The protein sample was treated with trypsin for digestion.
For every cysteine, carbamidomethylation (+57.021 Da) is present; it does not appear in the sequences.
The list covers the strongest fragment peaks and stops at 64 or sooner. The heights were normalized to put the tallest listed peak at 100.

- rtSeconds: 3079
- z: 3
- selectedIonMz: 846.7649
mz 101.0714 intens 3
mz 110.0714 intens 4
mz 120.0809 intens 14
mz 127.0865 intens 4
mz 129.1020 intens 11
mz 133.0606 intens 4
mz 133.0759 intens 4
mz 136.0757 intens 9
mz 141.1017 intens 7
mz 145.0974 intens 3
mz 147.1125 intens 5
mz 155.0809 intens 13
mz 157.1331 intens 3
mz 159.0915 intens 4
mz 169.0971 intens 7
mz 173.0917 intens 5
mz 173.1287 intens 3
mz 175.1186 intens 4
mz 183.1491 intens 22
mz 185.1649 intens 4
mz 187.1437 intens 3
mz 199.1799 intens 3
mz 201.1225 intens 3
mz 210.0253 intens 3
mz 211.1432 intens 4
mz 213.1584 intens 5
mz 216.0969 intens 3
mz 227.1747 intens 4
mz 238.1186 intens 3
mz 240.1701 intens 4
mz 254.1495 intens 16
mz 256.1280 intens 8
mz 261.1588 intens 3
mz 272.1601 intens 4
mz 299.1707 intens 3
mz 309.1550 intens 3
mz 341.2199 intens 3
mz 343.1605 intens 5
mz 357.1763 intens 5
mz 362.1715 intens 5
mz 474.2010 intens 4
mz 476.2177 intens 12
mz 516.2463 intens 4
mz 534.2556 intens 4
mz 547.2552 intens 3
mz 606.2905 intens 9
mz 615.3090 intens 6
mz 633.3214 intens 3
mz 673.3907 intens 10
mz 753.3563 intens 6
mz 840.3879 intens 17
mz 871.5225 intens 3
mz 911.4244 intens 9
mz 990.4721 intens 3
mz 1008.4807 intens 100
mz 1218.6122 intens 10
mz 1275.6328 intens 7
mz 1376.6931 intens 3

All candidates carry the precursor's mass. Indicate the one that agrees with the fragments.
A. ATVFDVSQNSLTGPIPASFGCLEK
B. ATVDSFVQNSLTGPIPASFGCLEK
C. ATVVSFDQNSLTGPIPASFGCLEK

ATVFDVSQNSLTGPIPASFGCLEK, candidate A. Matches (b and y ions) = 13 for A, 11 for B and 11 for C.

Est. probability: 90%
Annotation:
immonium Q: 101.0714
immonium F: 120.0809
y1-18: 129.1020
PA-28 internal: 141.1017
a2: 145.0974
y1: 147.1125
b2-18: 155.0809
PA internal: 169.0971
b2: 173.0917
TV-28 internal: 173.1287
PI-28 internal: 183.1491
TV internal: 201.1225
PI internal: 211.1432
SQ internal: 216.0969
TGP-18 internal: 238.1186
b3-18: 254.1495
TGP internal: 256.1280
b3: 272.1601
VFD internal: 362.1715
b5-18: 516.2463
b5: 534.2556
y5: 606.2905
b6-18: 615.3090
b6: 633.3214
y6: 753.3563
y7: 840.3879
y8: 911.4244
y9-18: 990.4721
y9: 1008.4807
y11: 1218.6122
y12: 1275.6328
y13: 1376.6931